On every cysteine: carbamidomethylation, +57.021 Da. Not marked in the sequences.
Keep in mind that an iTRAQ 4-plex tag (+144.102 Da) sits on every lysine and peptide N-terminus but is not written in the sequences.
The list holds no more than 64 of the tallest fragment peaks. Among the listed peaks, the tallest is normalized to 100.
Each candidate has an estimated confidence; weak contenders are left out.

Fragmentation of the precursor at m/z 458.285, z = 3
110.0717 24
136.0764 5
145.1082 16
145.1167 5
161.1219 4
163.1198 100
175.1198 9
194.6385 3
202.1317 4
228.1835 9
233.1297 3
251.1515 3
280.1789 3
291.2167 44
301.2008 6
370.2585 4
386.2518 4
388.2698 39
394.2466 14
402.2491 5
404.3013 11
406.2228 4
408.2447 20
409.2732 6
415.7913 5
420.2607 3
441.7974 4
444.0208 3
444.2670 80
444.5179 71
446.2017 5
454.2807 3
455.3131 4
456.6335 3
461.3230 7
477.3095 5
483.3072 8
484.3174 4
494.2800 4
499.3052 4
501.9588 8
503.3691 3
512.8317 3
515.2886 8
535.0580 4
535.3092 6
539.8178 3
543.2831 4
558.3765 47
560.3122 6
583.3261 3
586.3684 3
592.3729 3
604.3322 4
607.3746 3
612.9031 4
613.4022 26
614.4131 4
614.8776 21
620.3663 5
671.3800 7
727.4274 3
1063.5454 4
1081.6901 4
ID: GFGHKPGLK [confident]
Formula: C56[13C]9H105N16[15N]3O13
Explained intensity: 25%
Protein match: Zinc finger protein 746 (ZNF746, Q6NUN9)
Protein positions: 433-441
Organism: Homo sapiens
Observed mass: 1371.833 Da
Residues the ladder does not order: none
Interpreted peaks:
| m/z | ion |
|---|---|
| 291.2167 | y1 |
| 404.3013 | y2 |
| 461.3230 | y3 |
| 558.3765 | y4 |
| 415.7913 | y5++ |
| 484.3174 | y6++ |
| 512.8317 | y7++ |
| 586.3684 | y8++ |
| 202.1317 | b1 |
| 406.2228 | b3 |
| 543.2831 | b4 |
| 408.2447 | b5++ |
| 515.2886 | a4 |
| 110.0717 | immonium H |

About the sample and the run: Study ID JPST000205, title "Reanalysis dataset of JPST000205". The specimen is from Homo sapiens. Sample conditions: strain: HCT116; material: cells; health: colorectal cancer; itraq mix: metastatic clone (116, 117) vs non-metastatic parent clone (114, 115). Protease: trypsin. The instrument used was LTQ Orbitrap Velos.